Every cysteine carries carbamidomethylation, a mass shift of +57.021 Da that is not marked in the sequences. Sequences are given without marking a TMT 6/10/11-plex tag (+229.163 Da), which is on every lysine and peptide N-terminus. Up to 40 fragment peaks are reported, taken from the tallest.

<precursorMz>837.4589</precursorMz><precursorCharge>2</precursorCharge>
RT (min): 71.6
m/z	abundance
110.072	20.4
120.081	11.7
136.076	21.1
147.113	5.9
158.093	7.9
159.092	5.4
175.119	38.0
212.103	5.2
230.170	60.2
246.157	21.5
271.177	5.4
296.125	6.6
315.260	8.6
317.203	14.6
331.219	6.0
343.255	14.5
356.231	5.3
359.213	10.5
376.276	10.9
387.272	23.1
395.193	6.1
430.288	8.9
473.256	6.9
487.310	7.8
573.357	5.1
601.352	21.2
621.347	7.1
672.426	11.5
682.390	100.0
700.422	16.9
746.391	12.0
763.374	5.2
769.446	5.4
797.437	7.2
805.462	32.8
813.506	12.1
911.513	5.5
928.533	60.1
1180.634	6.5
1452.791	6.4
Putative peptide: SLGNVIDPM[Oxidation]DVIR (0.99)
Intensity explained: 69% | Bonds covered: 9 of 12 | Precursor neutral mass: 1672.903 Da | Order not fixed by the main ion series: P8-D10, V11-I12
Interpreted peaks: y1 (175.119), y3 (387.272), y6 (746.391), b1 (317.203), b2 (430.288), b3 (487.310), b4 (601.352), b5 (700.422), b6 (813.506), b7 (928.533), y1-NH3 (158.093), y2-NH3 (271.177), y6-CH4SO (682.390), y11-CH4SO (1180.634), b7-NH3 (911.513), a4 (573.357), a5 (672.426), precursor-CH4SO^2+ (805.462), cleaved tag (230.170)

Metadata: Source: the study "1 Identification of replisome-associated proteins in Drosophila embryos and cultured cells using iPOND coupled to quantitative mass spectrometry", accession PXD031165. Species: Drosophila melanogaster. Sample conditions: extract: iPOND streptavidin pull-down of EdU-labelled nascent chromatin; multiplexed conditions: EdU pulse and thymidine chase replicates. Digestion was done with trypsin. Ion dissociation was performed by HCD.